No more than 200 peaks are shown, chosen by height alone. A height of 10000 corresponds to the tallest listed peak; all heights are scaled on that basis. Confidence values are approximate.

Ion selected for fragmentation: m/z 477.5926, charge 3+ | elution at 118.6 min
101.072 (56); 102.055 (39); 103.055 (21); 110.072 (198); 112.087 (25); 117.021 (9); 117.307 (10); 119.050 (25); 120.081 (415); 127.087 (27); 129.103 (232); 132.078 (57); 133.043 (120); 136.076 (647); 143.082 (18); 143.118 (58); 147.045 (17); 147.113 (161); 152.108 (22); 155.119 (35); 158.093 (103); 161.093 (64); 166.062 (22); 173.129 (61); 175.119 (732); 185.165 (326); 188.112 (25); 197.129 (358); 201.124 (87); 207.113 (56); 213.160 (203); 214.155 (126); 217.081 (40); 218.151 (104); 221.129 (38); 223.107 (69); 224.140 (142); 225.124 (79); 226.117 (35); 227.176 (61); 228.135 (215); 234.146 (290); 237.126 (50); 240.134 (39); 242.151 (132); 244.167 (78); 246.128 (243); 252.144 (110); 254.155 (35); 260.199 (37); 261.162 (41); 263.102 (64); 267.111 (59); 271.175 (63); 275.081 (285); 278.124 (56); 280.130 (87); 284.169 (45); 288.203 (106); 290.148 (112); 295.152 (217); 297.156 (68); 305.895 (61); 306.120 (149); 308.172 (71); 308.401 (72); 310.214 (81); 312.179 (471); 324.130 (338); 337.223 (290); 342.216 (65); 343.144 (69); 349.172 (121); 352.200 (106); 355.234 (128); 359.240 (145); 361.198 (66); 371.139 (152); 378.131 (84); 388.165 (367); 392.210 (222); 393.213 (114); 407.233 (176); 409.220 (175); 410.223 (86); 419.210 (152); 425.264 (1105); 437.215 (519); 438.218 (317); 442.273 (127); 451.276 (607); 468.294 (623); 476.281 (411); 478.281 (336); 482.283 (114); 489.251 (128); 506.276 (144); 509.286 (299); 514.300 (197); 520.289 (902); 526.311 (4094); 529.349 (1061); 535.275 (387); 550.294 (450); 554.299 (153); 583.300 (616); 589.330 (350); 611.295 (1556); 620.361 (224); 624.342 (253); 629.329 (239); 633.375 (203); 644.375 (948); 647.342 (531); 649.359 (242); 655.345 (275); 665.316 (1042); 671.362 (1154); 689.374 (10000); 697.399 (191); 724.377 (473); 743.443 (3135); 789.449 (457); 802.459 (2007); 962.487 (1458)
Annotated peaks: y1 +R at 175.12 | y2 +H at 312.18 | y3 +L at 425.26 | y4 +T at 526.31 | y5 +Y at 689.37 | y6 +L at 802.46 | y7 +C(cam) at 962.49 | b2 +QL at 242.15 | b3 +L at 355.23 | y1-NH3 at 158.09 | y2-NH3 at 295.15 | y4-NH3 at 509.29 | y5-H2O at 671.36 | b2-H2O at 224.14 | b2-NH3 at 225.12 | b3-H2O at 337.22 | b5-H2O at 611.30 | b6-H2O at 724.38 | a1 at 101.07 | a2 at 214.16 | internal-LL at 227.18 | internal-LN at 228.14 | internal-NC(cam) at 275.08 | internal-TLH at 352.20 | internal-LNC(cam) at 388.17 | imm H at 110.07 | imm R-NH3 at 112.09 | imm C(cam) at 133.04 | imm Y at 136.08
Call: QLLNC(cam)LYTLHR
Estimated probability: 99%
PTMs: carbamidomethylation on C5
Chemical formula: C63H103N19O17S
Precursor mass error: +4.2 ppm
Matched intensity: 55%
Cleavages seen: 9 of 10
Organism: Toxoplasma gondii
Observed mass: 1429.756 Da
Order not shown by the fragments: Q1-L2

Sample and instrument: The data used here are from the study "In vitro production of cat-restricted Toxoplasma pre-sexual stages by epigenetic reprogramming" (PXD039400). The study's record names Homo sapiens and Toxoplasma gondii RH. Sample details: strain: RH AP2XII-1 mAID / AP2XI-2 mAID; material: infected human foreskin fibroblast cells; genotype: AP2XII-1 and AP2XI-2 conditional double knockdown (auxin-inducible degron); treatment: indole-3-acetic acid (AP2 depletion); time: 48 h; medium: DMEM with 10% fetal bovine serum. Proteolysis: trypsin. Spectra were acquired on Q Exactive HF.